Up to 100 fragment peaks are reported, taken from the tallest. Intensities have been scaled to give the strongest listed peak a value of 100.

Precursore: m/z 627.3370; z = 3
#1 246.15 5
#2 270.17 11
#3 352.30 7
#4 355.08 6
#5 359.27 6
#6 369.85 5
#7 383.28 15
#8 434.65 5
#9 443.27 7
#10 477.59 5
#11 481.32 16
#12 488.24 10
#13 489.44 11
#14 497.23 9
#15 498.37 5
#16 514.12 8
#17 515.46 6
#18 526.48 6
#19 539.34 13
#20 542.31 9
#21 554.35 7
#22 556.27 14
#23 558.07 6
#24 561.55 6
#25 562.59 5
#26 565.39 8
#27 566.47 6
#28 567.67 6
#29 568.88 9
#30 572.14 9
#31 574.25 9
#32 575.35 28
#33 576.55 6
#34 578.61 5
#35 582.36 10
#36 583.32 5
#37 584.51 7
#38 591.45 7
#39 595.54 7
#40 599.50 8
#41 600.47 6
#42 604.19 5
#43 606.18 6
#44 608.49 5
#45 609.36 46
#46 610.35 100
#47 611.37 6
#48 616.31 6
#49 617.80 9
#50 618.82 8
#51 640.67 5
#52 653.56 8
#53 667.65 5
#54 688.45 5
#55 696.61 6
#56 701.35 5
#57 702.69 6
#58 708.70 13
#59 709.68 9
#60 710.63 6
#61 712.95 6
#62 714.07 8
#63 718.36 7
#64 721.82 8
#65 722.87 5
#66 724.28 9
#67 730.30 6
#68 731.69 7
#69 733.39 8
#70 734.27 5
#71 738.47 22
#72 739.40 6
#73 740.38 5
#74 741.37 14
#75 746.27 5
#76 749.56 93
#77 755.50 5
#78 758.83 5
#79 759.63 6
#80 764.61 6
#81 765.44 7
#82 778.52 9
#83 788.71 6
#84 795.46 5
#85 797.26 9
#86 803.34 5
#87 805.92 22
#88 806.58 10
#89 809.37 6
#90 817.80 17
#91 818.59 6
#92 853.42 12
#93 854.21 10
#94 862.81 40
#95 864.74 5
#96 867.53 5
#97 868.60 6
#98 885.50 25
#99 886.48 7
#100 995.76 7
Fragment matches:
ion	m/z
y2 +AR	246.15
y3 +L	359.27
y4 +E	488.24
y5 +S	575.35
y6 +Y	738.47
y7 +F	885.50
y13++	749.56
y14++ +I	805.92
y15++ +I	862.81
b3 +GVI	270.17
b4 +I	383.28
b8	795.46
b11++ +SIF	572.14
b10-H2O++	489.44
b16++ or y15-H2O++	853.42
y6 M+1	739.40
y7 M+1	886.48
Match: GVIIPDISSIFYSELAR - 99%
Modifications: none
Monoisotopic mass: 1879.0091 Da
Intensity explained: 31%
Protein: Catabolite control protein A (ccpA, P25144)
Protein's organism: Bacillus subtilis
Termini: one end was not made by the enzyme
Residues whose order the peaks leave open: G1-V2, P5-S8, S9-I10, A16-R17

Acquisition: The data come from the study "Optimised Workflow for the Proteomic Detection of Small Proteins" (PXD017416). The sample is from Bacillus subtilis subsp. subtilis str. 168. Recorded for this sample: strain: 168 trp+; material: cells (intracellular proteins); extract: Arg-C digest; method: LTQ Orbitrap Elite, CID. Peptides were fragmented with CID. Fragment tolerance: 0.5 m/z.